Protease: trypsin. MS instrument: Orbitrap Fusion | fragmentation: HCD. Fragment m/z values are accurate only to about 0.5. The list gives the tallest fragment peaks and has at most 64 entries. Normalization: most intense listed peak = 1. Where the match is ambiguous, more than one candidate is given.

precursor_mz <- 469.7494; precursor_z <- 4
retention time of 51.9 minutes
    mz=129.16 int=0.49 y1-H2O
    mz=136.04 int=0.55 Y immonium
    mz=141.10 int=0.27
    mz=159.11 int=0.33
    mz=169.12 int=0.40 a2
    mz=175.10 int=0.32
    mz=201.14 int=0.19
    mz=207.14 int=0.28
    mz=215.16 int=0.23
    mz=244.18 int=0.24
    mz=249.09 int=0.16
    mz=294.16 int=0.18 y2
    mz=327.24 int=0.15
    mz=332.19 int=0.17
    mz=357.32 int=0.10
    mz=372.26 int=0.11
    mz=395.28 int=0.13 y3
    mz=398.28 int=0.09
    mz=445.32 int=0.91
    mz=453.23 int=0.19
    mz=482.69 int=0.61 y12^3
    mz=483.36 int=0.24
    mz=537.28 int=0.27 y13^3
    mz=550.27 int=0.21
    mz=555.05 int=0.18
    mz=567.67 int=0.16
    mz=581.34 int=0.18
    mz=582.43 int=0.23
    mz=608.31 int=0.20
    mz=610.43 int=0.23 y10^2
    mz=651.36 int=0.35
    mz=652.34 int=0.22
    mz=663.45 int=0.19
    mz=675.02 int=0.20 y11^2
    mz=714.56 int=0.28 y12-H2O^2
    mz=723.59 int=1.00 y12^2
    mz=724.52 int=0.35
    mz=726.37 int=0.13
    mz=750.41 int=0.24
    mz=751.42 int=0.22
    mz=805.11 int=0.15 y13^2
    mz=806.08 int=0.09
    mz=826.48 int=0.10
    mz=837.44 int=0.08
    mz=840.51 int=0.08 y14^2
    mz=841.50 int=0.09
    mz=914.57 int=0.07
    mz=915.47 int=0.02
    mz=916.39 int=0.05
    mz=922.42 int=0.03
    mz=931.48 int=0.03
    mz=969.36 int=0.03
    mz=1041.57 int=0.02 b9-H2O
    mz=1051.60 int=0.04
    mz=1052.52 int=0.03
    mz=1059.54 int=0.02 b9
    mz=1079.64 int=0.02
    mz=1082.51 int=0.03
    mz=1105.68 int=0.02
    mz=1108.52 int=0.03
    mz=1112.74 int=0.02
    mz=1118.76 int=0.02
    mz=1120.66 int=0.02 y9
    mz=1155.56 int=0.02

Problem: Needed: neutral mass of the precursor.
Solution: The m/z less the proton mass (1.00728), all multiplied by 4, is 1874.968 Da.

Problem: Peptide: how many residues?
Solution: 16 amino acid residues.

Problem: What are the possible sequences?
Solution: VPAYPEVFRDGLHTFK
Confidence: 99%

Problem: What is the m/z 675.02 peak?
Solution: The ion y11^2 gives the peak at m/z 675.02; it corresponds to the last 11 residues (EVFRDGLHTFK), charge 2+.